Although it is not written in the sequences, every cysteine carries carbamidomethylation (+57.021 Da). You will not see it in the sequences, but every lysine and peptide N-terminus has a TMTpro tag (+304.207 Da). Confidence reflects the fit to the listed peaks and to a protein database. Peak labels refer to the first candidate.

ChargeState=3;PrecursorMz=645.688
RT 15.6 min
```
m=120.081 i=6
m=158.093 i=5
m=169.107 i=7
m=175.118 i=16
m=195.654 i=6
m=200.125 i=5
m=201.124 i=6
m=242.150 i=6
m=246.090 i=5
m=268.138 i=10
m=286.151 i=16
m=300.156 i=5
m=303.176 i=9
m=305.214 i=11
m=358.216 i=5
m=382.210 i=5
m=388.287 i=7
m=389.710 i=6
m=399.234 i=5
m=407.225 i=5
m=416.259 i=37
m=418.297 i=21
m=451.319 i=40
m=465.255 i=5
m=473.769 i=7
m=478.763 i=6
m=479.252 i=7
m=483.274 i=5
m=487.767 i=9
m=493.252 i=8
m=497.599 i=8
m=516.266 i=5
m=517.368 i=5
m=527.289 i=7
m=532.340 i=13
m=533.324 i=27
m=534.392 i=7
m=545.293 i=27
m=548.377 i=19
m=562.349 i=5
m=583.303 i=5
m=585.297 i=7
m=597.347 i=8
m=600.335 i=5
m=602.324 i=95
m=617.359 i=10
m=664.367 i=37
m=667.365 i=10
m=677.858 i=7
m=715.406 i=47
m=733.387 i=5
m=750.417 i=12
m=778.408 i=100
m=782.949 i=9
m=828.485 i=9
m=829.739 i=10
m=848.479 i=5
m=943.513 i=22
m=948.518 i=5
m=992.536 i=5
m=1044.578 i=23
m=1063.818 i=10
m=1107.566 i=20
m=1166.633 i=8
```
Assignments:
* 158.093 = y(1)-NH3
* 175.118 = y(1)
* 242.150 = int LQ
* 246.090 = int MN
* 286.151 = y(2)-NH3
* 300.156 = int LGE
* 303.176 = y(2)
* 305.214 = tag ion
* 399.234 = y(3)-NH3
* 416.259 = y(3)
* 418.297 = b(1)
* 527.289 = y(4)-H2O
* 533.324 = b(2)
* 585.297 = y(5)-NH3
* 602.324 = y(5)
* 664.367 = b(3)
* 715.406 = y(6)
* 778.408 = b(4)
* 828.485 = y(7)
* 943.513 = y(8)
* 992.536 = b(6)
* 1044.578 = y(9)
* 1107.566 = b(7)
Proposed peptides: {"IDMNLTDLLGELQR": "99%"}
Modified residues: only the fixed ones
Share of listed intensity explained: 60%
Backbone bonds with an ion: 12 of 13
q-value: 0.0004
Precursor neutral mass: 1934.042 Da

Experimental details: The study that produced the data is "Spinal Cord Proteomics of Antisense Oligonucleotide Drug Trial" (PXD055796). The sample was taken from Homo sapiens. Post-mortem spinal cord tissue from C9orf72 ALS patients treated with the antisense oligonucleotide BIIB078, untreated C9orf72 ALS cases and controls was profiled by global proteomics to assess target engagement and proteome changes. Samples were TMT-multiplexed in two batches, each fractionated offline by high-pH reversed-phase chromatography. Sample details: run type: fraction series; material: spinal cord tissue; extract: high-pH reversed-phase peptide fraction; fraction: 05. Digested with trypsin. Fragment spectra were generated by HCD and measured on Orbitrap Astral.